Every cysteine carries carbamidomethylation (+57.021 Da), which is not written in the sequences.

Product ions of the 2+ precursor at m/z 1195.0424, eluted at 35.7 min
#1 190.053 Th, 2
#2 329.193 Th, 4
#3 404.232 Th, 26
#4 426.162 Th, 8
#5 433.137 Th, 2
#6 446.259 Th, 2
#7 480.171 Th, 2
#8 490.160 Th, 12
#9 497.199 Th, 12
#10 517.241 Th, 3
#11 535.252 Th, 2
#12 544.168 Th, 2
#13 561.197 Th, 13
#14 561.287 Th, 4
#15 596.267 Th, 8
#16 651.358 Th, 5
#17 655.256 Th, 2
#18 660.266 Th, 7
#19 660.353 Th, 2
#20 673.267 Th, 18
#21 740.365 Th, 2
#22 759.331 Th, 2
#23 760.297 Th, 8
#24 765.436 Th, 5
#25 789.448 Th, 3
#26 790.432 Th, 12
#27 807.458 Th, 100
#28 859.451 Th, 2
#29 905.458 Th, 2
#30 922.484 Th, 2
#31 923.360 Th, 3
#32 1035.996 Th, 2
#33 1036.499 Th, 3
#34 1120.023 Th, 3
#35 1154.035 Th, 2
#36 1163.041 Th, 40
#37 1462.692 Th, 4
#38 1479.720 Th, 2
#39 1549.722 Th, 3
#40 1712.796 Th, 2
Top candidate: [Acetyl]-M[Oxidation]ENGAVYSPTTEEDPGPARGPR, probability 0.90
Intensity explained: 78%
Protein match: CKLF-like MARVEL transmembrane domain-containing protein 6 (CMTM6, Q9NX76)
Species: Homo sapiens
Measured neutral mass: 2388.070 Da
Identified fragments:
190.05	b1
329.19	y3
426.16	b4-CH4SO
433.14	b3
490.16	b4
497.20	b5-CH4SO
544.17	b5-NH3
561.20	b5
596.27	b6-CH4SO
660.27	b6
673.27	internal PTTEED
740.37	y14^2
759.33	b7-CH4SO
790.43	y8-NH3
807.46	y8
905.46	y9-NH3
922.48	y9
1036.00	y20^2
1036.50	y20^2 isotope
1163.04	precursor-CH4SO^2
1462.69	y14-NH3
1479.72	y14
1549.72	y15-NH3
1712.80	y16-NH3

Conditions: The sample was obtained from Homo sapiens. Sample details: clinical group: histologically normal; time: fetal; material: liver; extract: basic reversed-phase peptide fractionation; method: basic reversed-phase fractionation, LTQ Orbitrap Elite; fraction: 14. The sample was digested using trypsin. Fragmented using HCD.